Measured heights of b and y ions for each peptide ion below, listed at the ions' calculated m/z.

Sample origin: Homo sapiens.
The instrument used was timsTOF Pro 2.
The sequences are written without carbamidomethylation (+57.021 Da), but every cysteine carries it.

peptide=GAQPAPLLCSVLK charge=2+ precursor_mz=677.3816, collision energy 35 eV
425.214=65% b5
446.297=39% y4
606.328=59% y5
719.412=44% y6
832.496=35% y7
908.466=45% b9
929.549=88% y8
1000.586=52% y9
1097.639=100% y10
1207.650=53% b12

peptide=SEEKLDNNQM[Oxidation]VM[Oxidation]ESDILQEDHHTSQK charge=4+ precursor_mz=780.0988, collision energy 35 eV
346.124=35% b3
465.712=78% b8^2
474.219=54% b4
529.741=66% b9^2
555.252=44% y9^2
587.304=38% b5
600.310=93% y5
603.259=100% b10^2
652.793=58% b11^2
725.850=46% y12^2
816.373=41% b7
833.887=87% y14^2
852.396=25% y7
907.405=16% y15^2
930.416=46% b8
956.939=55% y16^2
1030.457=53% y17^2
1058.475=45% b9
1304.579=39% b11

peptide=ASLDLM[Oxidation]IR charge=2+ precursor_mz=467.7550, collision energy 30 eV
435.238=34% y3
548.323=32% y4
663.349=100% y5
776.433=47% y6
863.466=28% y7

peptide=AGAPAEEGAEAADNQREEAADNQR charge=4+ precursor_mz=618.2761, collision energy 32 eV
417.220=16% y3
532.247=48% y4
603.284=96% y5
665.808=73% y11^2
683.299=64% b8
754.337=62% b9
758.840=77% y13^2
794.359=70% y14^2
858.880=100% y15^2

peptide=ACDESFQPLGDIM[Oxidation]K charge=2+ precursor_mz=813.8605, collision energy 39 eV
294.148=43% y2
347.102=33% b3
407.232=25% y3
476.145=25% b4
522.259=45% y4
563.177=21% b5
579.281=30% y5
692.365=53% y6
710.245=28% b6
789.417=100% y7
838.304=20% b7
917.476=22% y8
935.356=19% b8
1048.440=26% b9
1064.545=22% y9
1151.577=16% y10
1220.489=27% b11
1280.619=5% y11
1395.646=6% y12

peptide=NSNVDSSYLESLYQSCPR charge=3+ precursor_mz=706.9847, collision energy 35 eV
216.605=68% y3^2
272.172=46% y2
316.125=31% b3
405.682=13% y6^2
415.194=28% b4
432.202=32% y3
462.224=54% y7^2
519.234=44% y4
530.221=35% b5
647.293=100% y5
704.285=48% b7
708.335=64% y11^2
810.356=71% y6
867.348=22% b8
923.440=17% y7
980.432=32% b9
1010.472=33% y8
1109.475=15% b10
1139.515=26% y9
1196.507=39% b11
1252.599=27% y10
1415.662=20% y11
1589.726=25% y13

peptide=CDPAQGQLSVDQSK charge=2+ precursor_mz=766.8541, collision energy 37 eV
276.065=83% b2
362.203=100% y3
373.118=60% b3
444.155=60% b4
477.230=45% y4
572.213=43% b5
576.299=55% y5
663.331=67% y6
757.293=69% b7
776.415=42% y7
904.473=40% y8
957.409=48% b9
961.495=66% y9
1089.553=42% y10
1257.643=65% y12

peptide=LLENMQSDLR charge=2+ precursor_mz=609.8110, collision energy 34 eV
227.175=24% b2
288.203=58% y2
356.218=41% b3
403.230=31% y3
470.261=12% b4
490.262=14% y4
601.301=17% b5
618.321=40% y5
749.361=33% y6
816.392=23% b7
863.404=80% y7
992.447=100% y8
1105.531=35% y9

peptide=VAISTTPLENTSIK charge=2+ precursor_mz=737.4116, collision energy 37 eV
347.229=41% y3
371.229=36% b4
472.277=56% b5
562.320=21% y5
573.324=42% b6
691.362=35% y6
783.461=25% b8
804.446=19% y7
901.499=100% y8
1002.547=41% y9
1103.594=39% y10
1190.626=39% y11
1374.747=29% y13

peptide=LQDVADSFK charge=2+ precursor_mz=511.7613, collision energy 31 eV
242.150=21% b2
294.181=20% y2
357.177=37% b3
381.213=42% y3
496.240=32% y4
567.277=61% y5
666.346=42% y6
781.373=100% y7
909.431=35% y8

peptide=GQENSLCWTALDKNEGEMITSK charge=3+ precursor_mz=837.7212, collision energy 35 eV
315.130=75% b3
429.173=54% b4
448.277=56% y4
516.205=83% b5
579.317=49% y5
626.298=44% y11^2
629.289=48% b6
708.360=60% y6
718.359=42% y13^2
765.381=60% y7
768.882=33% y14^2
789.320=39% b7
941.937=47% y16^2
998.479=57% y17^2
1008.467=80% y9
1032.443=100% b18^2
1041.995=88% y18^2
1076.447=36% b9
1099.017=73% y19^2
1139.509=93% b20^2
1163.538=97% y20^2
1251.589=46% y11

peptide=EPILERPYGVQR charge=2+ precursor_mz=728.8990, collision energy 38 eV
453.271=49% b4
719.383=93% y6
1055.552=77% b9
1154.620=100% b10
1282.679=45% b11

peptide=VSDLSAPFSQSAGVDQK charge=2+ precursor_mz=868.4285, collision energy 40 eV
302.135=85% b3
390.198=32% y3
489.267=85% y4
502.251=48% b5
546.288=86% y5
573.288=100% b6
617.325=67% y6
704.357=68% y7
817.409=68% b8
919.448=94% y9
1163.569=49% y11

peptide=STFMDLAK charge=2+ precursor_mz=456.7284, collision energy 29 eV
331.234=46% y3
446.261=33% y4
577.301=100% y5
695.307=40% b6
724.370=76% y6
825.417=28% y7